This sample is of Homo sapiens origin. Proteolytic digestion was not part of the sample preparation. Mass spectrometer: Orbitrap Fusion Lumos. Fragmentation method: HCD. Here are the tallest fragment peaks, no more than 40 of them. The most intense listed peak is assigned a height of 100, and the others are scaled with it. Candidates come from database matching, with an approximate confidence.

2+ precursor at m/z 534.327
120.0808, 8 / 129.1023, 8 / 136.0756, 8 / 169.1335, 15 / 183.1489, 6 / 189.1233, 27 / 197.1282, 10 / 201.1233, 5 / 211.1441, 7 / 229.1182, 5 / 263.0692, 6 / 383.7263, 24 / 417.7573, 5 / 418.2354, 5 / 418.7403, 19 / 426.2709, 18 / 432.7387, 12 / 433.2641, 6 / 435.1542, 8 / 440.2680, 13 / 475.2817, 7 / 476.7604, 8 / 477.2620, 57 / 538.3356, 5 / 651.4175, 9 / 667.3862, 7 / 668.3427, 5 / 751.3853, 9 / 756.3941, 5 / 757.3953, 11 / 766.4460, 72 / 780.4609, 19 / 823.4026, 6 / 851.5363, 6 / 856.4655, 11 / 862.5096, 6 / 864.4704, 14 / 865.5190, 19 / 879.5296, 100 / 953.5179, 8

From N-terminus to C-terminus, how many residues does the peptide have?
Peptide length = 10 residues.

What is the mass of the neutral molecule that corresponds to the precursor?
The value is 1066.639 Da, the product of (m/z − 1.00728) and 2.

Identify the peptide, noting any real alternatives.
VPKNVLDIVA
How sure: almost certain

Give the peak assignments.
m/z 169.1335: a2
m/z 189.1233: y2
m/z 197.1282: b2
m/z 201.1233: internal-LD-CO
m/z 229.1182: internal-LD
m/z 383.7263: b7²⁺
m/z 440.2680: b8²⁺
m/z 538.3356: b5
m/z 651.4175: b6
m/z 766.4460: b7
m/z 851.5363: a8
m/z 862.5096: b8-NH3
m/z 879.5296: b8

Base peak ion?
The ion at m/z 879.5296 is b8, corresponding to the first 8 residues (VPKNVLDI), charge 1+.

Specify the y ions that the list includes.
y2.

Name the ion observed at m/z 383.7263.
m/z 383.7263 is assigned as b7²⁺, that is, the first 7 residues (VPKNVLD), charge 2+.

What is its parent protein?
Transmembrane channel-like protein 8 (TMC8, Q8IU68), residues 471 to 480.